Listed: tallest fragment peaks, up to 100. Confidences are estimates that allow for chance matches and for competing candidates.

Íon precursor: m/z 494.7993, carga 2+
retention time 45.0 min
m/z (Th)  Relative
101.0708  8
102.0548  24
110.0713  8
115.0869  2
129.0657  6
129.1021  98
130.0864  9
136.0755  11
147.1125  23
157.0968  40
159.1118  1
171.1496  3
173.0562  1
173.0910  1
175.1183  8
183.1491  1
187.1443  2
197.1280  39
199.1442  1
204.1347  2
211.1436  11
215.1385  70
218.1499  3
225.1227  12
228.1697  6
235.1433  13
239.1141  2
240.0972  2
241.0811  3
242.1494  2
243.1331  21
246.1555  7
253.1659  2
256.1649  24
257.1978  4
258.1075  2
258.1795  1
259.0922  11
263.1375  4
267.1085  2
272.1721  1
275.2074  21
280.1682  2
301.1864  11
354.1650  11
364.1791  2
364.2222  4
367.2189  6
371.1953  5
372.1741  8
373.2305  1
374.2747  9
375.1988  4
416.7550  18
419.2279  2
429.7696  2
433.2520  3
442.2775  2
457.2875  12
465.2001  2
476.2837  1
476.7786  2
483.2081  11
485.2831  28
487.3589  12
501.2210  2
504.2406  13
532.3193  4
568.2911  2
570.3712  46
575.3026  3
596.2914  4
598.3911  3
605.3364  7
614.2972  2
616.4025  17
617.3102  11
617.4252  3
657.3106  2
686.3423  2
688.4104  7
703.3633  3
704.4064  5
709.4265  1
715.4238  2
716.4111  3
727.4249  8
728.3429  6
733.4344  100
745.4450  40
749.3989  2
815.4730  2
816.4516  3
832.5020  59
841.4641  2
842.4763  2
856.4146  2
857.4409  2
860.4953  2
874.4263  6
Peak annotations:
- 733.43: y_6
- 129.10: a_2
- 832.50: y_7
- 570.37: y_5
- 157.10: b_2
- 256.16: b_3
- 147.11: y_1
- 416.76: y_7²⁺
- 235.14: internal VY-CO
- 457.29: y_4
- 136.08: imm. Y
- 301.19: y_3
- 130.09: y_1-NH3
- 688.41: b_6
- 367.22: y_6²⁺
- 228.17: a_3
- 263.14: internal VY
- 532.32: internal VYLR
- 433.25: internal YLR
- 716.41: y_6-NH3
- 171.15: internal VV-CO
- 419.23: b_4
- 204.13: y_2
- 815.47: y_7-NH3
- 199.14: internal VV
Candidate: GVVYLRPGK
Reliability: confident
Modifications: none
Elemental formula: C46H77N13O11
Monoisotopic mass: 987.5866 Da
Backbone bonds with an ion: 7 of 8
Probable co-eluting peptide: EIEELVKK, 2+, precursor 494.29. Ions: b_2 243.13, y_2 275.21, b_3 372.17, y_3 374.27, y_4 487.36, b_4 501.22, b_5 614.30, y_5 616.40, y_6 745.45, b_7 841.46

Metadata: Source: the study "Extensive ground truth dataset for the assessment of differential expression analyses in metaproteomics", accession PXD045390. Proteins were digested with trypsin. Fragmentation by HCD; spectra measured on Orbitrap Exploris 480.